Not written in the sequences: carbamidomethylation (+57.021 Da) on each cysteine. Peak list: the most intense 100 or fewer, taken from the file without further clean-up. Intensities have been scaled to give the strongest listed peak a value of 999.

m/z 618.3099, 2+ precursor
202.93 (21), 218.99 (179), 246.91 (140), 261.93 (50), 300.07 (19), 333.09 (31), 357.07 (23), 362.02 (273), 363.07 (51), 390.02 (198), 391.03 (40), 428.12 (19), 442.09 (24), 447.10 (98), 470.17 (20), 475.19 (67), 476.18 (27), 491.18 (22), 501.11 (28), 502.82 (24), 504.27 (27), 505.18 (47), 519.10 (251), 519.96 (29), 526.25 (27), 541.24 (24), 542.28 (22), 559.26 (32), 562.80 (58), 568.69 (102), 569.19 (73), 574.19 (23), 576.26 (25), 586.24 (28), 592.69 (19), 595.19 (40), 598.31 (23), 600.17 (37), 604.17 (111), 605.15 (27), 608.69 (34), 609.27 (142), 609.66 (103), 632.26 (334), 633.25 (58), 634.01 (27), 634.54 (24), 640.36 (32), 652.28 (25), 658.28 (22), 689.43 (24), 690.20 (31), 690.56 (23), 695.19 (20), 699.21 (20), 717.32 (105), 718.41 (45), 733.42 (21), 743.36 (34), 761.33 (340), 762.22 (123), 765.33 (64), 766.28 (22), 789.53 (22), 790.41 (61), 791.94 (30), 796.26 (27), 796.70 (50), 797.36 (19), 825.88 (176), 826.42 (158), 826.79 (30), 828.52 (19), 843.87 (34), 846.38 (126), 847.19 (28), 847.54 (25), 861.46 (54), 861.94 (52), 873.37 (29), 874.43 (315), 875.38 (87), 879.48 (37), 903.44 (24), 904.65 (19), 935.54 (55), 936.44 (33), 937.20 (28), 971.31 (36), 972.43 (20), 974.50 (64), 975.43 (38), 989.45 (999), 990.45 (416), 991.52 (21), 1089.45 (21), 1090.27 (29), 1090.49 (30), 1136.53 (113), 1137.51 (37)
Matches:
  VFDLELEGADK (prob. 99%)
Modifications: none | Formula: C55H86N12O20 | Calculated monoisotopic mass: 1234.6081 Da | Precursor mass error: -2.3 ppm | Order taken from the database: none
Peak annotations: a2+ (218.99); b2+ (246.91); y3+ (333.09); b3+ (362.02); b3+ isotope (363.07); y4+ (390.02); y4+ isotope (391.03); a4+ (447.10); b4+ (475.19); b4+ isotope (476.18); y5+ (519.10); y5+ isotope (519.96); y10++ (568.69); a5+ (576.26); b5-H2O+ (586.24); b5+ (604.17); b5+ isotope (605.15); precursor-H2O++ (609.27); y6+ (632.26); y6+ isotope (633.25); b6+ (717.32); b6+ isotope (718.41); y7-H2O+ (743.36); y7+ (761.33); y7+ isotope (762.22); b7+ (846.38); b7+ isotope (847.19); y8+ (874.43); y8+ isotope (875.38); b8+ (903.44); b9+ (974.50); b9+ isotope (975.43); y9+ (989.45); y9+ isotope (990.45); b10+ (1089.45); y10+ (1136.53); y10+ isotope (1137.51)

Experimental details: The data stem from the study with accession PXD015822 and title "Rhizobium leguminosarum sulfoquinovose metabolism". The sample was taken from Rhizobium cf. leguminosarum. The sample: material: whole cell lysate; treatment: sulfoquinovose. Peptides were generated by digestion with trypsin. The instrument was LTQ Orbitrap Elite, and the fragmentation method was CID. Fragments were measured at unit resolution, so match them within 0.5 m/z.